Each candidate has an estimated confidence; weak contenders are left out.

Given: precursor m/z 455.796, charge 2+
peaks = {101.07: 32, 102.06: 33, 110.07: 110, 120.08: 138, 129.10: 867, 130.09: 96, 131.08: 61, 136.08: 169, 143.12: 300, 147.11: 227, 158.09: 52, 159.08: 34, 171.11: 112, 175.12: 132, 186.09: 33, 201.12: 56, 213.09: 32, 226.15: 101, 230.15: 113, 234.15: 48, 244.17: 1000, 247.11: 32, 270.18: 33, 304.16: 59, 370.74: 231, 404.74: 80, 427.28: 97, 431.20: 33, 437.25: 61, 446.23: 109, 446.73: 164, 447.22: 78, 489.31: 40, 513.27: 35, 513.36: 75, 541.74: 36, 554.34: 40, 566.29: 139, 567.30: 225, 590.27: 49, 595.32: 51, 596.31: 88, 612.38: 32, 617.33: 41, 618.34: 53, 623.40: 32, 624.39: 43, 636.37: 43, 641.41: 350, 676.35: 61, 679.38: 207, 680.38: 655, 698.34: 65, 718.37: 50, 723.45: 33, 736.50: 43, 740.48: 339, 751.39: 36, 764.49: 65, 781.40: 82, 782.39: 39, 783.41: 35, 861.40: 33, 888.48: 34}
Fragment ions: {"147.11": "y1", "641.41": "y5", "740.48": "y6", "370.74": "y6²⁺", "427.28": "y7²⁺", "171.11": "b2", "270.18": "b3", "554.34": "b5", "129.10": "y1-H2O", "130.09": "y1-NH3", "723.45": "y6-NH3", "143.12": "a2", "101.07": "imm(Q)"}
Peptide call: GLVQRPLK
Chance of being right: 98%
Competing matches: none
Formula: C41H75N13O10; Monoisotopic mass: 909.5760 Da; Matched intensity: 35%; Bonds covered: 5 of 7; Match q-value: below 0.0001; Species: Cellulophaga lytica; Measured neutral mass: 909.577 Da; Residues whose order the peaks leave open: Q4-R5, P6-L7

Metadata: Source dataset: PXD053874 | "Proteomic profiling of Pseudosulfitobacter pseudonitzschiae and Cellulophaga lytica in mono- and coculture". Species in the dataset: Cellulophaga lytica and Pseudosulfitobacter pseudonitzschiae. Experimental condition: material: cells from agar colonies; medium: RMAR agar (1.2% agar). Protease: trypsin. The peptide ions were fragmented by HCD; the mass spectrometer was Orbitrap Exploris 480.